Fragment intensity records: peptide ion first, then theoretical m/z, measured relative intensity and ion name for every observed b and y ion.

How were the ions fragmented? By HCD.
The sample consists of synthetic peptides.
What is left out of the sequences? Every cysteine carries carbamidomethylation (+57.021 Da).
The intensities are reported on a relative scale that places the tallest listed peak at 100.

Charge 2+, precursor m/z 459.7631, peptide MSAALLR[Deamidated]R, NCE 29
175.119	26	y1
219.080	42	b2
279.690	8	y4²⁺
290.117	32	b3
315.208	5	y5²⁺
332.204	22	y2
361.154	17	b4
445.288	75	y3
474.238	4	b5
558.372	80	y4
629.409	73	y5
700.446	96	y6
787.478	100	y7

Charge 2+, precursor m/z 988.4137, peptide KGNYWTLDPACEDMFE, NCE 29
148.060	9	y1
186.124	3	b2
295.129	69	y2
300.167	4	b3
426.169	6	y3
463.230	10	b4
538.264	7	b9²⁺
541.196	2	y4
573.783	4	b10²⁺
649.309	23	b5
653.798	7	b11²⁺
670.239	2	y5
718.319	4	b12²⁺
750.357	12	b6
775.833	18	b13²⁺
830.270	3	y6
841.353	5	b14²⁺
863.441	39	b7
978.468	100	b8
998.359	21	y8
1113.386	3	y9
1146.558	36	b10
1306.589	5	b11
1435.631	1	b12
1550.658	2	b13

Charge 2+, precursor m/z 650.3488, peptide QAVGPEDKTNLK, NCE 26
147.113	16	y1
200.103	36	b2
260.197	7	y2
299.171	45	b3
356.193	12	b4
374.240	2	y3
472.756	18	y8²⁺
475.287	7	y4
501.267	38	y9²⁺
550.801	70	y10²⁺
577.296	6	b11²⁺
586.320	18	y11²⁺
603.382	15	y5
697.315	3	b7
718.409	9	y6
847.452	2	y7
944.505	38	y8
1001.526	100	y9
1100.595	44	y10
1153.585	6	b11

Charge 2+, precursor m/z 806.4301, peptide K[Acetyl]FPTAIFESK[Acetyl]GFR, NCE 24
175.119	2	y1
318.181	40	b2
379.209	4	y3
415.234	2	b3
516.282	3	b4
549.314	2	y4
587.319	6	b5
636.346	6	y5
647.843	92	y11²⁺
700.403	8	b6
721.377	8	y12²⁺
765.389	8	y6
847.471	2	b7
912.457	27	y7
976.514	1	b8
1025.542	18	y8
1096.579	13	y9
1197.626	5	y10
1294.679	100	y11
1441.747	2	y12

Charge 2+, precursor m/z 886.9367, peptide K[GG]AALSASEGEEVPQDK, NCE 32
147.113	1	y1
262.140	8	y2
314.182	10	b2
385.219	22	b3
390.198	3	y3
487.251	100	y4
498.303	12	b4
585.336	5	b5
586.320	10	y5
656.373	4	b6
715.362	4	y6
743.405	2	b7
844.405	1	y7
872.447	3	b8
901.426	6	y8
929.469	1	b9
1030.469	4	y9
1058.511	2	b10
1117.501	10	y10
1187.554	4	b11
1188.538	8	y11
1275.570	21	y12
1286.622	8	b12
1388.654	8	y13
1459.691	10	y14
1530.728	3	y15

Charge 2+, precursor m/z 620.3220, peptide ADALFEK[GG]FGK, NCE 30
147.113	6	y1
187.071	21	b2
204.134	11	y2
258.108	59	b3
351.203	14	y3
371.193	9	b4
435.229	9	y6²⁺
491.771	9	y7²⁺
518.261	3	b5
527.290	6	y8²⁺
584.803	2	y9²⁺
593.341	20	y4
722.383	39	y5
869.452	100	y6
889.441	1	b7
982.536	24	y7
1036.510	1	b8
1053.573	10	y8
1168.600	2	y9

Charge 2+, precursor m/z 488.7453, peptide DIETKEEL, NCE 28
132.102	17	y1
229.118	44	b2
358.161	6	b3
518.282	14	y4
619.330	39	y5
716.346	3	b6
748.372	100	y6
845.389	11	b7

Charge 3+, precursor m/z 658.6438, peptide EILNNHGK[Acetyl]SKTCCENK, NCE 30
147.113	9	y1
243.134	23	b2
261.156	15	y2
390.198	2	y3
550.229	2	y4
627.284	16	y10²⁺
695.814	26	y11²⁺
710.260	6	y5
752.835	20	y12²⁺
809.857	47	y13²⁺
811.307	13	y6
857.388	11	b14²⁺
866.399	100	y14²⁺
914.409	3	b15²⁺
1026.434	7	y8
1253.561	7	y10

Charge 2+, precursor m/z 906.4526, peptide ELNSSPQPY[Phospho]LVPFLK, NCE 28
147.113	6	y1
243.134	5	b2
260.197	10	y2
357.177	12	b3
407.265	3	y3
444.209	2	b4
504.318	100	y4
528.780	11	y8²⁺
531.241	11	b5
603.386	8	y5
641.336	85	y10²⁺
684.852	11	y11²⁺
716.471	3	y6
756.352	10	b7
959.500	2	y7
1056.553	98	y8
1281.664	96	y10
1308.587	4	b11
1368.696	16	y11
1455.728	12	y12

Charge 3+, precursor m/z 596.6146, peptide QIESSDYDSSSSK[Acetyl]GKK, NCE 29
147.113	15	y1
242.150	9	b2
275.208	2	y2
332.229	10	y3
382.219	10	y7²⁺
425.735	17	y8²⁺
483.249	20	y9²⁺
502.335	3	y4
564.780	46	y10²⁺
589.367	10	y5
622.294	35	y11²⁺
665.810	48	y12²⁺
676.399	23	y6
709.326	100	y13²⁺
763.431	23	y7
773.847	83	y14²⁺
830.389	11	y15²⁺
850.463	31	y8
965.490	24	y9
1128.553	3	y10

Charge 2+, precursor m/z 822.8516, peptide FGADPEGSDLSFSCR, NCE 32
175.119	6	y1
205.097	47	b2
276.134	24	b3
335.150	5	y2
391.161	41	b4
422.182	14	y3
488.214	3	b5
569.250	14	y4
617.257	5	b6
627.775	70	y11²⁺
656.282	32	y5
674.278	2	b7
685.288	4	y12²⁺
761.310	1	b8
769.366	34	y6
876.337	2	b9
884.393	19	y7
971.425	17	y8
1028.447	68	y9
1157.489	27	y10
1254.542	100	y11
1369.569	6	y12
1440.606	1	y13
1497.627	2	y14